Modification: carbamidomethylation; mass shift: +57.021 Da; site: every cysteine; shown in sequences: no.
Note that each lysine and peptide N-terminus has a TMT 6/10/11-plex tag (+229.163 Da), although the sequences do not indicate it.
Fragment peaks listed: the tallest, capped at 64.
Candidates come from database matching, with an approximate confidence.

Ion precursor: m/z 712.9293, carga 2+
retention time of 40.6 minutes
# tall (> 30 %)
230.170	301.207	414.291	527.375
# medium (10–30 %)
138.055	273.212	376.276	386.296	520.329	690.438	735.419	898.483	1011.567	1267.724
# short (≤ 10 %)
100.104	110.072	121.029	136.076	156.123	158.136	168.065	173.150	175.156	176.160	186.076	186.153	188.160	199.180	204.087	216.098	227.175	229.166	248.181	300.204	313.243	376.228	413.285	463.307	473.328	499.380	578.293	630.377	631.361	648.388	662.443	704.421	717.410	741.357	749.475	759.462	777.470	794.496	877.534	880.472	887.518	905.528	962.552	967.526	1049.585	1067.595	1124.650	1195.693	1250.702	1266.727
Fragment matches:
376.28 y1+
463.31 y2+
520.33 y3+
648.39 y4+
735.42 y5+
898.48 y6+
1011.57 y7+
1124.65 y8+
301.21 b1+
414.29 b2+
527.38 b3+
690.44 b4+
777.47 b5+
905.53 b6+
962.55 b7+
1049.59 b8+
630.38 y4-H2O+
631.36 y4-NH3+
717.41 y5-H2O+
880.47 y6-H2O+
759.46 b5-H2O+
887.52 b6-H2O+
273.21 a1+
386.30 a2+
499.38 a3+
662.44 a4+
749.48 a5+
877.53 a6+
704.42 prec-NH3++
199.18 LL-CO internal
216.10 SQ internal
227.18 LL internal
136.08 Imm-Y
230.17 whole tag
Peptide: ALLYSQGSK
Conf.: 99%
Lower-ranked matches: none
Formula: C59[13C]8H111N13[15N]2O18; Monoisotopic mass: 1423.8441 Da; Intensity explained: 82%; Bond coverage: 8 of 8; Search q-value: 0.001; Protein: Prostaglandin-H2 D-isomerase (PTGDS, P41222); Residues: 129-137; Taxon: Homo sapiens; Observed mass: 1423.844 Da; Order not shown by the fragments: none

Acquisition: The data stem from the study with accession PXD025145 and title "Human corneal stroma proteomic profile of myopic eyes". The sample originates from Homo sapiens. Sample details: run type: fraction series; material: corneal stroma tissue (surgical lenticule); clinical group: myopia; tmt channels: low myopia (3 pools) and high myopia (3 pools); fraction: fraction 14. The enzyme used for digestion was trypsin. Tandem mass spectra were obtained on Q Exactive by means of HCD fragmentation.